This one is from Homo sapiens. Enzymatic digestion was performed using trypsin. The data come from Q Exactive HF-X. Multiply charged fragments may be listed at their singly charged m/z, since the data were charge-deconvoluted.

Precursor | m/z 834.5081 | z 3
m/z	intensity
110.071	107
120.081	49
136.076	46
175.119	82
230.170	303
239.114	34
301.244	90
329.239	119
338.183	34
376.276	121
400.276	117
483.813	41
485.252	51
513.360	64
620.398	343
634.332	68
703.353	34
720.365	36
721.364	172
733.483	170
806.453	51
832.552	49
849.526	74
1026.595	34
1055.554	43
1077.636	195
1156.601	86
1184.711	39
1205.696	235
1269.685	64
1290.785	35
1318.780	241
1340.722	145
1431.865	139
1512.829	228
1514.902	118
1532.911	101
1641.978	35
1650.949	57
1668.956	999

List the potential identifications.
[+229.1629]-K[+229.1629]FDLDQLITHVLPFK[+229.1629]
Certainty: firm, 99%
Runners-up: none

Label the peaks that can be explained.
110.071 → imm H
120.081 → imm F
230.170 → whole tag
338.183 → internal THV
376.276 → y1
620.398 → y3
733.483 → y4
832.552 → y5
849.526 → b3
1077.636 → b5
1205.696 → b6
1290.785 → a7
1318.780 → b7
1431.865 → b8
1514.902 → b9-H2O
1532.911 → b9

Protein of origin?
All-trans-retinol dehydrogenase [NAD(+)] ADH7 (ADH7, P40394), residues 351 to 365.